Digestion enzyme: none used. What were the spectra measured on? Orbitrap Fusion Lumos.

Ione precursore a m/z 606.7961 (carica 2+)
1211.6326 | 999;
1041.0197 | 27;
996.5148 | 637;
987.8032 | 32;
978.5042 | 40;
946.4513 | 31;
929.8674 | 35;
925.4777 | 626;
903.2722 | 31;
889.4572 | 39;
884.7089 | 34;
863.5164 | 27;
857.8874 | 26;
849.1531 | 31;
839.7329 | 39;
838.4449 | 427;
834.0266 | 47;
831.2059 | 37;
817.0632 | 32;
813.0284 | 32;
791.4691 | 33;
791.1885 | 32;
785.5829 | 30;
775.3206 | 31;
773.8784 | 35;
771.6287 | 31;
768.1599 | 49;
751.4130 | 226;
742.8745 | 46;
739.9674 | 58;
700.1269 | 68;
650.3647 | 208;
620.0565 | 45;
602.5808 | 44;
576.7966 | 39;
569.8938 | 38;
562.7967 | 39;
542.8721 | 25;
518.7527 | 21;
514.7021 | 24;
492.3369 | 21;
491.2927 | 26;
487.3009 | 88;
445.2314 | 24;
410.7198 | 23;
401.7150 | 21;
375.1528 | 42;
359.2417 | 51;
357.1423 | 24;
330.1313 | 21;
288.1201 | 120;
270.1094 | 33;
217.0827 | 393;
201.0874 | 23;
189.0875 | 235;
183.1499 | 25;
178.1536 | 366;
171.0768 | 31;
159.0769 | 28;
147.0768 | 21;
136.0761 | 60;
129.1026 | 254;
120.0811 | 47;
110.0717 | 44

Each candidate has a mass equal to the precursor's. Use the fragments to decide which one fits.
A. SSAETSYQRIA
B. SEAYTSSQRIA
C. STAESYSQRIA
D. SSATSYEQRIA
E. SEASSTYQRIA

E
The number of matched b and y ions is 5 for A, 6 for B, 3 for C, 2 for D and 10 for E.

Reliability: 99%
Annotation:
  359.2417 y3
  487.3009 y4
  650.3647 y5
  751.4130 y6
  838.4449 y7
  925.4777 y8
  996.5148 y9
  217.0827 b2
  288.1201 b3
  375.1528 b4
  410.7198 y7-H2O++
  978.5042 y9-H2O
  270.1094 b3-H2O
  357.1423 b4-H2O
  189.0875 a2
  159.0769 internal AS
  201.0874 internal EA
  136.0761 imm. Y